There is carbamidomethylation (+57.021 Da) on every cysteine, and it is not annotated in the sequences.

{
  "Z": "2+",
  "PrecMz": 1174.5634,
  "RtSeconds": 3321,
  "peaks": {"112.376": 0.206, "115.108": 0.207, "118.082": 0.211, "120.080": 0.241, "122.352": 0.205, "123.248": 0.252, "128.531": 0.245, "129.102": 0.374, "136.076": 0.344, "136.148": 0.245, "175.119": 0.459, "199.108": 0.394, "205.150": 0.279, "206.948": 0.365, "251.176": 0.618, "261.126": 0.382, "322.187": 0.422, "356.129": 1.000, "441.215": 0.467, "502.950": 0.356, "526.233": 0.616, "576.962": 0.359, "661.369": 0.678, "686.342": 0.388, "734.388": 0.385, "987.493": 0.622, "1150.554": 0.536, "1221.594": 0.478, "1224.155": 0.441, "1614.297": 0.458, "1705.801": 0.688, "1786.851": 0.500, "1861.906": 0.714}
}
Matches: not identified

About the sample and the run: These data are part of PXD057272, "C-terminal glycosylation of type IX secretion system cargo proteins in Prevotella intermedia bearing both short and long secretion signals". The specimen is from Prevotella intermedia ATCC 25611 = DSM 20706. The sample: strain: ATCC 25611; medium: brain-heart infusion and tryptic soy broth with hemin, vitamin K and cysteine; time: 24 h growth. Protease: trypsin. The measurements were made on Orbitrap Fusion Lumos.